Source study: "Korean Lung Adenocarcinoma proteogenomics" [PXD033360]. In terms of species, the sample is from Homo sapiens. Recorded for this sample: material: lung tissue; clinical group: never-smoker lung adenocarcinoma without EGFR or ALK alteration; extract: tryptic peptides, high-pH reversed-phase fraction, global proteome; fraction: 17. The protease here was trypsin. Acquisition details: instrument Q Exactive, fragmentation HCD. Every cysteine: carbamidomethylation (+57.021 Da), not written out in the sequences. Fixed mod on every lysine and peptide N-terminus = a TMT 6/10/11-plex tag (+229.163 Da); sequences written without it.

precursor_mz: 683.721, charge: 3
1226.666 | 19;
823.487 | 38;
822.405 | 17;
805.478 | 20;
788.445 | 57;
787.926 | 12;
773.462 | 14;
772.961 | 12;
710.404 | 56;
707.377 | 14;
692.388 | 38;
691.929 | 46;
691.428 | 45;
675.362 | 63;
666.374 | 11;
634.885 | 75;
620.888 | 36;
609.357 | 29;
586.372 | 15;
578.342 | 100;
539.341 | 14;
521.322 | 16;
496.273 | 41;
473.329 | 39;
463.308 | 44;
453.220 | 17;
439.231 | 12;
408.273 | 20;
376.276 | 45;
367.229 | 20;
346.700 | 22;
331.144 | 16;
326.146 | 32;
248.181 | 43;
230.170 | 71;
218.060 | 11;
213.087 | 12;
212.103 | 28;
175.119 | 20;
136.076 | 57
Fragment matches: 230.170 [tag ion], 675.362 [y6+], 788.445 [y7+], 710.404 [b4+], 496.273 [b2+], 692.388 [b4-H2O+], 823.487 [b5+], 326.146 [internal PNN], 609.357 [b3+], 346.700 [b4-H2O++], 175.119 [y1+], 367.229 [b1+], 805.478 [b5-H2O+], 1226.666 [y11+], 331.144 [internal IGC], 439.231 [internal IPNN]
First choice: HELTIPNNLIGCIIGR - 0.99
Modifications: only the fixed ones
Molecular formula: C87[13C]4H154N25[15N]O25S
Calculated monoisotopic mass: 2048.1404 Da
Precursor neutral mass: 2048.141 Da
Cleavage: one end was not made by the enzyme
Stretches of unproven order: P6-L9, G11-G15